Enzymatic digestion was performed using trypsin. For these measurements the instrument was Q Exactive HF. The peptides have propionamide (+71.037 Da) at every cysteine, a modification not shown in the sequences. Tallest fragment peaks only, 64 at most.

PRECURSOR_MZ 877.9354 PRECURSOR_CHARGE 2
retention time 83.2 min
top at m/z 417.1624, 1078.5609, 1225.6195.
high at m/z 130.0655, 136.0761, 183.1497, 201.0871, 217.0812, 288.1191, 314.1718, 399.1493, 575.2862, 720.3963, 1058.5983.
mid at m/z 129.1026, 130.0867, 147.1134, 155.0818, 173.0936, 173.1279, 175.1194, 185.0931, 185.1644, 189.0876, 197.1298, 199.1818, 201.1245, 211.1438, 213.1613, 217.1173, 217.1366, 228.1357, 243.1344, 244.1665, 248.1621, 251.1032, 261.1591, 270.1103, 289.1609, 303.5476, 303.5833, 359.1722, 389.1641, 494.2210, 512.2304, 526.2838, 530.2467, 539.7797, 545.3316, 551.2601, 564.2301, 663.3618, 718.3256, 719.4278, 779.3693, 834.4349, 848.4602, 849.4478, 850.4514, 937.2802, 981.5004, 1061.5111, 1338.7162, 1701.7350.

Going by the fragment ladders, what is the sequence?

For precursor m/z 877.9354 and charge 2+: neutral mass 1753.856 Da.

y ions in order from the C-terminus, measured from water plus a proton (19.018):
y1 147.1134: +128.0956 = K
y2 248.1621: +101.0487 = T
y ion 720.3963: +472.2342 = an unread stretch
y ion 834.4349: +114.0386 = N
y ion 981.5004: +147.0655 = F
y ion 1078.5609: +97.0605 = P
y ion 1225.6195: +147.0586 = F
y ion 1338.7162: +113.0967 = L/I
Remaining mass between the last y ion and MH+: 416.15 = an unread stretch

b-ion series, N-terminus onward, starting at 1.007 (a proton):
b2 217.0812: +216.0739 = a mass that would fit D + T, or E + S
b3 288.1191: +71.0379 = A
b4 417.1624: +129.0433 = E
b5 530.2467: +113.0843 = L/I

These singly charged ions give only part of the sequence: (216.0739 Da)AELFPFN(472.2342 Da)TK. Read L as L or I.

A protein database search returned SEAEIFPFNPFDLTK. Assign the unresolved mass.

- SE: calculated 216.075, observed 216.0739
- PFDL: calculated 472.232, observed 472.2342
Its calculated mass is 1753.856 Da, and the precursor gives 1753.856.

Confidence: 99%
Peaks accounted for:
147.1134	y1 +K
248.1621	y2 +T
720.3963	y6
834.4349	y7 +N
981.5004	y8 +F
1078.5609	y9 +P
539.7797	y9^2
1225.6195	y10 +F
1338.7162	y11 +I
217.0812	b2 +SE
288.1191	b3 +A
417.1624	b4 +E
530.2467	b5 +I
129.1026	y1-18
130.0867	y1-17
1061.5111	y9-17
270.1103	b3-18
399.1493	b4-18
512.2304	b5-18
189.0876	a2
389.1641	a4
173.0936	int(EA-28)
201.0871	int(EA)
243.1344	int(EI)
261.1591	int(IF)
314.1718	int(AEI)
359.1722	int(PFN)
718.3256	int(PFNPFD)